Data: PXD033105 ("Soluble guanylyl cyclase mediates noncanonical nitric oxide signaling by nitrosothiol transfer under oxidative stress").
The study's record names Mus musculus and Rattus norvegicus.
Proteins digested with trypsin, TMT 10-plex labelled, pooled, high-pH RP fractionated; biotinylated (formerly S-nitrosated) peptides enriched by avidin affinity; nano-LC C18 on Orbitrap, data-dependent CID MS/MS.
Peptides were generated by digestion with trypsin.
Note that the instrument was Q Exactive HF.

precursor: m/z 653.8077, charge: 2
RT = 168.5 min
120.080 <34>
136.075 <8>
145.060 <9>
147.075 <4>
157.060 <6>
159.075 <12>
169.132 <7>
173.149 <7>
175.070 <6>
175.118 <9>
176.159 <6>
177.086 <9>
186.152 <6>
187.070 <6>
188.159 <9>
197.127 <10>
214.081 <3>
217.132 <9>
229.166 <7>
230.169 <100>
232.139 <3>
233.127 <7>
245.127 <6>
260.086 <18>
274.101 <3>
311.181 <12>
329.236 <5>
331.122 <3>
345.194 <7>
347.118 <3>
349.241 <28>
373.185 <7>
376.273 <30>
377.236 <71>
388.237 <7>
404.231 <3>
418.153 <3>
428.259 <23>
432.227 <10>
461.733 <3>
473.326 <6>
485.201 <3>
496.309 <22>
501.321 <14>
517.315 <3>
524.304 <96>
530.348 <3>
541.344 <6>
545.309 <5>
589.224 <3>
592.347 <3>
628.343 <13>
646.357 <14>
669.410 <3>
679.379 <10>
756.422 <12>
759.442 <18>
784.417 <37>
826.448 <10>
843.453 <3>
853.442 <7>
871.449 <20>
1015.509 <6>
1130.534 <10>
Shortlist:
1) [TMT6plex]-FFPYSSGDAS	99%
Modified residues: a TMT 6/10/11-plex tag on the N-terminus | Formula: C58[13C]4H84N11[15N]O19 | Monoisotopic mass: 1305.6080 Da | Error: -5.5 ppm | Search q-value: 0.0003 | Precursor neutral mass: 1305.601 Da | Order taken from the database: P3-Y4, S6-G7, A9-S10
Interpreted peaks: 120.080 imm. F, 136.075 imm. Y, 145.060 SG internal, 147.075 SS-CO internal, 157.060 SS-H2O internal, 159.075 y2-H2O, 175.070 SS internal, 177.086 y2, 187.070 DA internal, 217.132 FP-CO internal, 230.169 cleaved tag, 245.127 FP internal, 260.086 SGD internal, 274.101 y3-H2O, 331.122 y4-H2O, 347.118 SSGD internal, 349.241 a1, 377.236 b1, 418.153 y5-H2O, 496.309 a2, 524.304 b2, 756.422 a4, 784.417 b4, 843.453 a5, 853.442 b5-H2O, 871.449 b5, 1015.509 b7, 1130.534 b8